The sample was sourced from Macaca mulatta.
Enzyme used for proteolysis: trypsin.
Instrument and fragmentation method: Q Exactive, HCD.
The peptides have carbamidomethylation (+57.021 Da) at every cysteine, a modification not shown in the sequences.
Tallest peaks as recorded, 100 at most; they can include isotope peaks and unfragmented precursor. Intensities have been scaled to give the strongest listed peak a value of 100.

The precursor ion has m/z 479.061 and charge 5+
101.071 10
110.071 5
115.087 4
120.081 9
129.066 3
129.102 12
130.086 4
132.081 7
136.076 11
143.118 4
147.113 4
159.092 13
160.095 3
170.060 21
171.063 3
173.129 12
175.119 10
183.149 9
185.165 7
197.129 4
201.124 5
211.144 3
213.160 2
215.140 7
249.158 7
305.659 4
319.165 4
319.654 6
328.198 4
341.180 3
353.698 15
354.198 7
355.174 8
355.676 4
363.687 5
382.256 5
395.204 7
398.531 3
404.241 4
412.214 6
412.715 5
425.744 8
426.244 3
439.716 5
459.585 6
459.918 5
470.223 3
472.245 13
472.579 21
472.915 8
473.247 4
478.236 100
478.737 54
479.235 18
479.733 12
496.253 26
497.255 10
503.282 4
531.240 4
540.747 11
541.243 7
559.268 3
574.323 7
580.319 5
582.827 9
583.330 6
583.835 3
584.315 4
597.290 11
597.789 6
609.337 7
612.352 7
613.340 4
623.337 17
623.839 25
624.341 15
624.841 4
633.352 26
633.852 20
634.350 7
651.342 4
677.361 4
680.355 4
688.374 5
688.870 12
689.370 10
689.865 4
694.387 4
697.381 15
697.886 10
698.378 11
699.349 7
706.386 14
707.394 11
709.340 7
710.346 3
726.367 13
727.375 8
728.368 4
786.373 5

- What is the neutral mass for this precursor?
  Multiplying (m/z − 1.00728) by 5 gives a neutral mass of 2390.269 Da.

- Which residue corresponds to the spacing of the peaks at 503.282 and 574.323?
  A residue mass of 71.037, that of alanine (A), matches the observed gap of 71.041.

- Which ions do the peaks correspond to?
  {"101.07": "imm. Q", "110.07": "imm. H", "129.10": "y1-H2O", "130.09": "y1-NH3", "147.11": "y1", "185.17": "a2", "213.16": "b2", "503.28": "y4", "574.32": "y5", "582.83": "y10++", "583.33": "y10++ isotope", "583.84": "y10++ 2nd isotope", "612.35": "b5", "633.35": "y11++", "633.85": "y11++ isotope", "634.35": "y11++ 2nd isotope", "688.37": "y12-H2O++", "688.87": "y12-NH3++", "689.37": "y12-NH3++ isotope", "689.87": "y12-NH3++ 2nd isotope", "697.38": "y12++", "697.89": "y12++ isotope"}

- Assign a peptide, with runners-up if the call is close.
  1) VLRENADSLQTSLRPHADQLK [secure, 99%]